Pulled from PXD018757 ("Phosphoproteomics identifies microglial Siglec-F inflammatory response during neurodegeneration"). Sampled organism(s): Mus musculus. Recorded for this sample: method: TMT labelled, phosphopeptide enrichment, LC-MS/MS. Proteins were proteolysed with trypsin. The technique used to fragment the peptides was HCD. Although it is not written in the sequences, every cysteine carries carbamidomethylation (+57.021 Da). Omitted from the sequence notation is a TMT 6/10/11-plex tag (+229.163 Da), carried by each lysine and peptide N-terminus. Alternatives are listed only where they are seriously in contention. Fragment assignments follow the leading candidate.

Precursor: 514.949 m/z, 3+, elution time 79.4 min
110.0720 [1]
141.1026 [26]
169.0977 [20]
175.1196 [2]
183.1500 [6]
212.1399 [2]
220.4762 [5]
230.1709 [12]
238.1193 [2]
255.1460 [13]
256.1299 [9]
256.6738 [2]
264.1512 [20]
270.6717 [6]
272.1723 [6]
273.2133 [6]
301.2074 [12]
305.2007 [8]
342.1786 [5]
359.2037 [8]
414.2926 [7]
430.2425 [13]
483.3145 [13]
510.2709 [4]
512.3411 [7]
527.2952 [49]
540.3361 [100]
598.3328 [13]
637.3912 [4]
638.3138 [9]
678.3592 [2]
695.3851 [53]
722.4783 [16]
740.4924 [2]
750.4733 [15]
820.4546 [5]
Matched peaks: b4-98 at 540.34; y7 at 695.39; y5 at 527.30; int(PA-28) at 141.10; y5^2 at 264.15; int(PA) at 169.10; b6-98 at 750.47; y2-17 at 255.15; y6 at 598.33; y4 at 430.24; b3-98 at 483.31; b1 at 301.21; whole tag at 230.17; int(PAS) at 256.13; b4 at 638.31; y3 at 359.20; b2 at 414.29; a1 at 273.21; y2 at 272.17; y3-17 at 342.18; b5-98 at 637.39; y5-17 at 510.27; y1 at 175.12; int(PAS-18) at 238.12; y7-17 at 678.36
What it could be:
* AIS[Phospho]GPLPAPASPR (near certain, 99%)
Modifications: phosphorylation on S3 | Formula: C63[13C]4H113N17[15N]O21P | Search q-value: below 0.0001 | Species: Mus musculus